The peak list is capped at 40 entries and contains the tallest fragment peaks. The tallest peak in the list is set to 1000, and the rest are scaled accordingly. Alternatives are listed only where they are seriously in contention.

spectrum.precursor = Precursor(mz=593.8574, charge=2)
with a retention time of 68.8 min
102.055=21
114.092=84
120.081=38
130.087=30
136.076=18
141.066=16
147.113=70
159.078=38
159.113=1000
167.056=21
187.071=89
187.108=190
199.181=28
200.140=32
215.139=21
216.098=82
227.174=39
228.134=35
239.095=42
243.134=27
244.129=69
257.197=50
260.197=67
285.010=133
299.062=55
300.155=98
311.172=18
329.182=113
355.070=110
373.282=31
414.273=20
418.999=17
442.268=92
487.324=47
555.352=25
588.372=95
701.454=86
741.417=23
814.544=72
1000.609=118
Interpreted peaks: immonium E 102.06; y1-NH3+ 130.09; y1+ 147.11; GE-CO internal 159.08; a2+ 159.11; GE internal 187.07; b2+ 187.11; LL-CO internal 199.18; NI-CO internal 200.14; LT internal 215.14; TN internal 216.10; LL internal 227.17; NI internal 228.13; EL internal 243.13; b3+ 244.13; y2+ 260.20; GEL internal 300.16; LTN-H2O internal 311.17; LTN internal 329.18; y3+ 373.28; LLTN internal 442.27; y4+ 487.32; y5+ 588.37; y6+ 701.45; y7+ 814.54; y9+ 1000.61
Ranked matches:
1) SVGELLTNILK: confident
Modified residues: none
Chemical formula: C53H95N13O17
Calculated monoisotopic mass: 1185.6969 Da
Cleavages seen: 9 of 10
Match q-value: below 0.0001
Observed mass: 1185.700 Da

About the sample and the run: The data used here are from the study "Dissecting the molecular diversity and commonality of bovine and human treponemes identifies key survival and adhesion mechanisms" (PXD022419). Recorded for this sample: material: cell pellet. Enzyme: trypsin. MS instrument: Q Exactive.